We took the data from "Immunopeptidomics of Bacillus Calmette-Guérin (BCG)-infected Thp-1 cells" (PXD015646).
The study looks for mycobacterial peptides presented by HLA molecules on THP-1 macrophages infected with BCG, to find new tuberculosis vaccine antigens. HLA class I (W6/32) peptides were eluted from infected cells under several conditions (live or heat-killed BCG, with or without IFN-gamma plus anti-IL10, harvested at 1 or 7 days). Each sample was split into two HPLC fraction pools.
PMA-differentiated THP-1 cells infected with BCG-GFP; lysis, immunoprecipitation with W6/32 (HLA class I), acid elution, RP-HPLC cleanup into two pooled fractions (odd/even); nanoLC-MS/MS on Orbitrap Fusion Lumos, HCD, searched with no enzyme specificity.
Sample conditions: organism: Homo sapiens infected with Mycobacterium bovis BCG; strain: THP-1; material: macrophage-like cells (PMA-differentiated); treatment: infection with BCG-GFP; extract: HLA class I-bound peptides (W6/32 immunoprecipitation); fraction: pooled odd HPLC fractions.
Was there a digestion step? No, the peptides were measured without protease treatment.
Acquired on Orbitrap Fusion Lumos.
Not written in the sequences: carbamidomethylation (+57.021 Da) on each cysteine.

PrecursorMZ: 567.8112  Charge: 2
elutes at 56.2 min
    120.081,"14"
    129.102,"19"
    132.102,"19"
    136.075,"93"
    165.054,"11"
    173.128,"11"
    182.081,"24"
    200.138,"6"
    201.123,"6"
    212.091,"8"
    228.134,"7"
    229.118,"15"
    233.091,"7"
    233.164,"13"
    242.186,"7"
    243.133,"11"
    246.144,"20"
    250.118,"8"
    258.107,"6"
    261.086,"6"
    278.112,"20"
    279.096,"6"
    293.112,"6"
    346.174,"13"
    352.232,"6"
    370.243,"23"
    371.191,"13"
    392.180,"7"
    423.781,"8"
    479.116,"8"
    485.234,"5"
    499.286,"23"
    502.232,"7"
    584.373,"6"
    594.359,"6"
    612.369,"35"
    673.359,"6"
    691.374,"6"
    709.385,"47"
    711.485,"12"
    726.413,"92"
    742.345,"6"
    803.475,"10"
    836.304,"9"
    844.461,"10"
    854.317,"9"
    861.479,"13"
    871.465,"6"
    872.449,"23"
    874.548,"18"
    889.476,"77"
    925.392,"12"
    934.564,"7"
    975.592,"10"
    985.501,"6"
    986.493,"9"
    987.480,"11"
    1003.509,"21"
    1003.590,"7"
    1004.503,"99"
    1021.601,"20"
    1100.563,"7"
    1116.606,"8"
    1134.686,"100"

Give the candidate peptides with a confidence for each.
KLQELNYNL, probability 99%

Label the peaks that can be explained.
ion	m/z
y1 +L	132.102
y2 +N	246.144
b2 +KL	242.186
b3 +Q	370.243
b4 +E	499.286
b5 +L	612.369
b6 +N	726.413
b7 +Y	889.476
b8 +N	1003.509
y2-18	228.134
y2-17	229.118
y3-17	392.180
b3-18	352.232
b5-18	594.359
b6-17	709.385
b7-18	871.465
b7-17	872.449
b8-18	985.501
b8-17	986.493
a5	584.373
a7	861.479
internal-EL	243.133
internal-NY-28	250.118
internal-QE	258.107
internal-NY	278.112
internal-LQE	371.191
internal-QELN	485.234
Imm-Y	136.075

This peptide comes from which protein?
Signal transducer and activator of transcription 1-alpha/beta (STAT1, P42224, Homo sapiens), residues 350 to 358.

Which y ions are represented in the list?
y1 and y2.

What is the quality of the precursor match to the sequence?
The mass error is -0.2 ppm, as the calculated m/z is 567.8113.

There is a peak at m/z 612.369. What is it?
The m/z 612.369 peak is b5, meaning the first 5 residues (KLQEL), charge 1+.